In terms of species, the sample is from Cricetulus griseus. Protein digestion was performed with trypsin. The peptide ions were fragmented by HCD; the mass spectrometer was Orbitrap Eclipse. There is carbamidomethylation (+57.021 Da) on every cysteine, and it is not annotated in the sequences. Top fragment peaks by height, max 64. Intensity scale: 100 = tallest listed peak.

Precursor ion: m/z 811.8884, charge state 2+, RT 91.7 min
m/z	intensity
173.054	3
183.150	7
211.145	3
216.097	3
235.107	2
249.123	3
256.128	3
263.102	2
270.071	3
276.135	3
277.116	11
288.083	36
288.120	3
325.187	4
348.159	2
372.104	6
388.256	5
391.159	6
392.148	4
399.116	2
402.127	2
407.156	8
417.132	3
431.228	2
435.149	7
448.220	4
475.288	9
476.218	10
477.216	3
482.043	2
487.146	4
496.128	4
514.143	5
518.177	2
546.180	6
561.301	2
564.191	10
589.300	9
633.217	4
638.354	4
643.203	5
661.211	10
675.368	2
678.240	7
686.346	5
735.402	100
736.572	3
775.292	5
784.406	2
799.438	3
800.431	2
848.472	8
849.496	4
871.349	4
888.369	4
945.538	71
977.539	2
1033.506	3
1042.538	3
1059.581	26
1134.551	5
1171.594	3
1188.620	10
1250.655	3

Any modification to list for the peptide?
Negative.

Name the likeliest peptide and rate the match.
1. DGDFENPIPYSGAIK [0.99]

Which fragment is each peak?
173.054 b2, 183.150 PI-CO internal, 211.145 PI internal, 216.097 SGA internal, 235.107 DF-CO internal, 249.123 FE-CO internal, 263.102 DF internal, 270.071 b3-H2O, 277.116 FE internal, 288.083 b3, 325.187 NPI internal, 388.256 y4, 391.159 FEN internal, 407.156 a4, 435.149 b4, 475.288 y5, 546.180 b5-H2O, 564.191 b5, 589.300 PYSGAI internal, 638.354 y6, 661.211 b6-NH3, 678.240 b6, 735.402 y7, 775.292 b7, 848.472 y8, 871.349 b8-NH3, 888.369 b8, 945.538 y9, 1042.538 y10-NH3, 1059.581 y10, 1171.594 y11-NH3, 1188.620 y11

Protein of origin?
Endoplasmic reticulum resident protein 29 (Erp29, G3H284), residues 123 to 137.

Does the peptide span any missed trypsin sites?
Count: 0.

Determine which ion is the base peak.
The ion y7 accounts for m/z 735.402: the last 7 residues (PYSGAIK), charge 1+.

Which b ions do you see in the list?
b2, b3, b4, b5, b6, b7 and b8.